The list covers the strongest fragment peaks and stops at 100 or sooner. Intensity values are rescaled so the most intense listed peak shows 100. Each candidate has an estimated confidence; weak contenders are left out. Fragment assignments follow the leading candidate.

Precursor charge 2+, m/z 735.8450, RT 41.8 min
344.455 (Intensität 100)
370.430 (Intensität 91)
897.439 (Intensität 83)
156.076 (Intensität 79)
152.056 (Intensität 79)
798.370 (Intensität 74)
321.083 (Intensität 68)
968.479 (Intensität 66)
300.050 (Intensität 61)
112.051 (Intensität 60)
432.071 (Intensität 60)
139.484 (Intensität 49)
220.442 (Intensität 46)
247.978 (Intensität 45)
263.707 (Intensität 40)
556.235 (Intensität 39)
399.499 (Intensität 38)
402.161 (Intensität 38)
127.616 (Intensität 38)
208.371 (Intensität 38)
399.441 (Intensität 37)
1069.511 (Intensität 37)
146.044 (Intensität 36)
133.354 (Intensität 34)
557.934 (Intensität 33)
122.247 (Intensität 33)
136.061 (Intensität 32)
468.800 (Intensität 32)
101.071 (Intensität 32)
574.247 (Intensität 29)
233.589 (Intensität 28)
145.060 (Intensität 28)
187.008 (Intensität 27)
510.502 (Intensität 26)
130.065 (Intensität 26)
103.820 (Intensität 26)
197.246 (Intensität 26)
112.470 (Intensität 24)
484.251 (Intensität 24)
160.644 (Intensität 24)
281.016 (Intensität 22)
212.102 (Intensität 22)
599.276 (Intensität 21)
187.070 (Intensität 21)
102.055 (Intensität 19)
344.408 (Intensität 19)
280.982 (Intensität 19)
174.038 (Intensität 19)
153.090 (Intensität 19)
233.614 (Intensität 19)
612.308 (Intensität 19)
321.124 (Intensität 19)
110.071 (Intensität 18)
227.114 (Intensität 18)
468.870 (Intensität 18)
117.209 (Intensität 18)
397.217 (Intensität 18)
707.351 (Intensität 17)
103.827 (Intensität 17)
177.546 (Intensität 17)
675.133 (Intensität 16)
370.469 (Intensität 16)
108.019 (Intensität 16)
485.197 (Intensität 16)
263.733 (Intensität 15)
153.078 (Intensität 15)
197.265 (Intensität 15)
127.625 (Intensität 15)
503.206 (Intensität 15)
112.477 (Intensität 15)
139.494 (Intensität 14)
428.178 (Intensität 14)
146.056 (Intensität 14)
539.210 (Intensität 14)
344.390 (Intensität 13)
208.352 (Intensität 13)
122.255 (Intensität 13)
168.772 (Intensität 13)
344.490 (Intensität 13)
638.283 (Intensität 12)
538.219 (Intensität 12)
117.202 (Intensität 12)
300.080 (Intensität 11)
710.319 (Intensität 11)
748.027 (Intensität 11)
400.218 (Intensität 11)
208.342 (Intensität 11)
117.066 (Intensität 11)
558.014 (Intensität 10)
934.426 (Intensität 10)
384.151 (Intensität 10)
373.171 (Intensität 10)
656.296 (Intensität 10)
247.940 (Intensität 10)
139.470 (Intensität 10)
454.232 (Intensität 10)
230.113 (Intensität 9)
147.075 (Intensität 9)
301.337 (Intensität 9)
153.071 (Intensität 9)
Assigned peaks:
156.076  y1+ +H
227.114  y2+ +A
397.217  y4+ +VA
484.251  y5+ +S
599.276  y6+ +D
798.370  y8+ +AQ
897.439  y9+ +V
968.479  y10+ +A
1069.511  y11+ +T
145.060  b2+ +SG
402.161  b4+ +EQ
503.206  b5+ +T
574.247  b6+ +A
384.151  b4-H2O+
485.197  b5-H2O+
556.235  b6-H2O+
117.066  a2+
373.171  internal DSVA
400.218  internal QTAV
101.071  Q immonium
102.055  E immonium
110.071  H immonium
Potential peptides:
#1 SGEQTAVAQDSVAAH (prob. 0.99)
PTMs: none
Chemical formula: C59H95N19O25
Monoisotopic mass: 1469.6746 Da
Precursor error: +0.5 ppm
Protein match: Histidine--tRNA ligase (hisS, P60908)
Residues: 404-418
Precursor neutral mass: 1469.675 Da
Stretches of unproven order: S1-G2, E3-Q4, A8-Q9, V12-A13

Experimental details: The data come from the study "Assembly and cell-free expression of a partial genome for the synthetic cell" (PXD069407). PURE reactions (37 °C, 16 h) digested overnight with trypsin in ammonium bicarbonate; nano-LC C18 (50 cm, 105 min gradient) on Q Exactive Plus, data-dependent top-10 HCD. Experimental condition: material: cell-free expression reaction (PURE system); time: 16 h at 37 °C; extract: tryptic digest. Digestion of the proteins employed trypsin.